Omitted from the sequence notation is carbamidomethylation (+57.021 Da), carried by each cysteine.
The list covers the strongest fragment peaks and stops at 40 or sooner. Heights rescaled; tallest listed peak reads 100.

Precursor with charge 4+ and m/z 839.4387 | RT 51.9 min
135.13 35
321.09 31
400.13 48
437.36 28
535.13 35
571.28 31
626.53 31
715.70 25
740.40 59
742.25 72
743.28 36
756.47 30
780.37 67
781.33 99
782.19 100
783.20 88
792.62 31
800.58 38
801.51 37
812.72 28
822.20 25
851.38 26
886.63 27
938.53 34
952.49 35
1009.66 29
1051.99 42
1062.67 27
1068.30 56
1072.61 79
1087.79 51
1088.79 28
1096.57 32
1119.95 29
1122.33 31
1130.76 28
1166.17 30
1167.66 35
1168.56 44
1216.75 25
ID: YIDHGAPADQLAEAGLMPSHIAATALNLIGAPR - highly likely, 90%
Modified residues: none; Formula: C148H236N42O45S; Precursor error: +2.0 ppm; Intensity explained: 23%; Observed mass: 3353.726 Da; Stretches of unproven order: Y1-Q10, E13-A14, G15-I21, A23-L26, N27-I29, G30-R33
Interpreted peaks: 400.13 is y4; 740.40 is y7; 1096.57 is y11; 1167.66 is y12; 952.49 is y19^2; 1051.99 is y21^2; 1087.79 is y22^2; 1068.30 is b10; 626.53 is y6 or b12^2

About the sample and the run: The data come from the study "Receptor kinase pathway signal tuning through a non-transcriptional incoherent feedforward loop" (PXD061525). Sample from Arabidopsis thaliana. Experimental condition: treatment: CLE45 peptide; material: roots; dose: 20 nM; time: 3 h treatment; extract: anti-GFP immunoprecipitate, gel lane 15-250 kDa. Protein digestion was performed with trypsin. Tandem mass spectra were obtained on Orbitrap Fusion. Fragment m/z values are accurate only to about 0.5.